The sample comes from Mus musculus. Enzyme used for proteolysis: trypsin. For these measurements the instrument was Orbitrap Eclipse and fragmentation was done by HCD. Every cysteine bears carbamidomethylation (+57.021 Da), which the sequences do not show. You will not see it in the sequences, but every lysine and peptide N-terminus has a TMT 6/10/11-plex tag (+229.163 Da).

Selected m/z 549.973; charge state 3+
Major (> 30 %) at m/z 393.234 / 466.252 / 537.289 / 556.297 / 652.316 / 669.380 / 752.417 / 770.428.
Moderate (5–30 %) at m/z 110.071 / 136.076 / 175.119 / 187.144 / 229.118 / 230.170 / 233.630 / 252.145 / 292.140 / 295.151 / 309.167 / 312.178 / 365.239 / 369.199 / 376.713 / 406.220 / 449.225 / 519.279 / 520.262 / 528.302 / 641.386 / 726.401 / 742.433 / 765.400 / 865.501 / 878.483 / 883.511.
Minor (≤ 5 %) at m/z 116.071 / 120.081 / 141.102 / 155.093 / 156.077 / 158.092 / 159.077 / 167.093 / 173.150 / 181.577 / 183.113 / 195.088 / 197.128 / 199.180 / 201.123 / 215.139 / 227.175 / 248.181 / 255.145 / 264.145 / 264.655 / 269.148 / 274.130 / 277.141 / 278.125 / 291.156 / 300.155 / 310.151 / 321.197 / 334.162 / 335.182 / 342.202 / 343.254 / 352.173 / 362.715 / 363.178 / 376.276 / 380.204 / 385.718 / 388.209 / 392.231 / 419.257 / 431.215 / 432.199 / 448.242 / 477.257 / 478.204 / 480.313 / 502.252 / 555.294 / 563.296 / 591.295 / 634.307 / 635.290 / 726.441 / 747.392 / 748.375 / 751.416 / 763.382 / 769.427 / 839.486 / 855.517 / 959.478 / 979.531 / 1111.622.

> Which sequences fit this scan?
{"YYITIIDAPGHR": 0.99}

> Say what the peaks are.
556.297: b2, 537.289: y5, 770.428: b4, 752.417: b4-H2O, 669.380: b3, 466.252: y4, 652.316: y6, 393.234: b1, 175.119: y1, 765.400: y7, 230.170: cleaved tag, 449.225: y4-NH3, 528.302: a2, 110.071: Imm-H, 883.511: b5, 641.386: a3, 233.630: y4^2, 369.199: y3, 365.239: a1, 865.501: b5-H2O, 187.144: internal IT-CO, 229.118: internal ID, 295.151: y2-NH3, 742.433: a4, 520.262: y5-NH3, 878.483: y8, 292.140: internal PGH, 312.178: y2, 136.076: Imm-Y, 352.173: y3-NH3, 635.290: y6-NH3, 195.088: internal GH, 855.517: a5, 158.092: y1-NH3, 199.180: internal II-CO, 634.307: y6-H2O, 979.531: y9, 1111.622: b7, 201.123: internal ID-CO, 215.139: internal IT, 363.178: internal APGH, 747.392: y7-H2O, 448.242: y4-H2O, 748.375: y7-NH3, 342.202: internal IID, 269.148: y5^2, 227.175: internal II, 167.093: internal GH-CO, 197.128: internal IT-H2O, 300.155: internal IDA

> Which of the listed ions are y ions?
y1, y2, y3, y4, y5, y6, y7, y8 and y9.

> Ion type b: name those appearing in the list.
b1, b2, b3, b4, b5 and b7.